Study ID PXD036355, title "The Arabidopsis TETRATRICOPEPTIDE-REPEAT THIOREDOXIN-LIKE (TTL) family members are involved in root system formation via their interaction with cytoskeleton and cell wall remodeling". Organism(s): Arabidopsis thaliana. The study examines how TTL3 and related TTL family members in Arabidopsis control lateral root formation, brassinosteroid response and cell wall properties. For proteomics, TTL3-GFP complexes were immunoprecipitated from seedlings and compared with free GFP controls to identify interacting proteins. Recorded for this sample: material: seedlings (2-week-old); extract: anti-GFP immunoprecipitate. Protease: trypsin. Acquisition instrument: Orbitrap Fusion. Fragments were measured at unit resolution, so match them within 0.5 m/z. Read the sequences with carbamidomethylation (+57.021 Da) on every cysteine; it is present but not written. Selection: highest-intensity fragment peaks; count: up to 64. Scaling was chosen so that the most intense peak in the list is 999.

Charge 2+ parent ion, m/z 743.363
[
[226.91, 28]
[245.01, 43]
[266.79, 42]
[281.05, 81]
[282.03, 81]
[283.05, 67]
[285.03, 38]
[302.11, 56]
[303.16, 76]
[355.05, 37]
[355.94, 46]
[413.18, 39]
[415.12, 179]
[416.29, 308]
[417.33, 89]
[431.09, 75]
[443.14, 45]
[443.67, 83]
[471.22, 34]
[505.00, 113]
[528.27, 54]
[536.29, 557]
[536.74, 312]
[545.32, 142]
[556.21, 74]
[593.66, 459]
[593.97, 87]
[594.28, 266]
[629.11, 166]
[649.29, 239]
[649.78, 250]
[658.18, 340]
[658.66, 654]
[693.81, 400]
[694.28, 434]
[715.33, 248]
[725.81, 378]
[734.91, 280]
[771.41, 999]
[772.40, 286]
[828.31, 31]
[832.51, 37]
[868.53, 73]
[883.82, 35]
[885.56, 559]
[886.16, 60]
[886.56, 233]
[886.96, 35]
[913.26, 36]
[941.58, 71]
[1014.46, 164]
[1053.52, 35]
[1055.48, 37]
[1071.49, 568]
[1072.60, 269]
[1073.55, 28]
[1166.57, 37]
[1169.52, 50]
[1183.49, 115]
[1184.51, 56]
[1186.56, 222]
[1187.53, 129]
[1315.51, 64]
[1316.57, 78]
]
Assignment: VAEN[Deamidated]GENPEELKR (confidence 0.98)
Modified residues: deamidation on N4; Backbone bonds with an ion: 10 of 12; Precursor neutral mass: 1484.711 Da; Residues the ladder does not order: P8-E9, K12-R13
Peak labels: 282.03 is b3-H2O, 303.16 is y2, 415.12 is b4, 416.29 is y3, 417.33 is y3+i, 443.67 is y7^2, 528.27 is y4-NH3, 536.29 is y9^2, 545.32 is y4, 593.66 is y10^2, 649.29 is y11-H2O^2, 658.66 is y11^2, 694.28 is y12^2, 715.33 is b7, 771.41 is y6, 772.40 is y6+i, 868.53 is y7-NH3, 885.56 is y7, 1014.46 is y8, 1071.49 is y9, 1072.60 is y9+i, 1166.57 is b11-NH3, 1169.52 is y10-NH3, 1183.49 is b11, 1184.51 is b11+i, 1186.56 is y10, 1187.53 is y10+i, 1315.51 is y11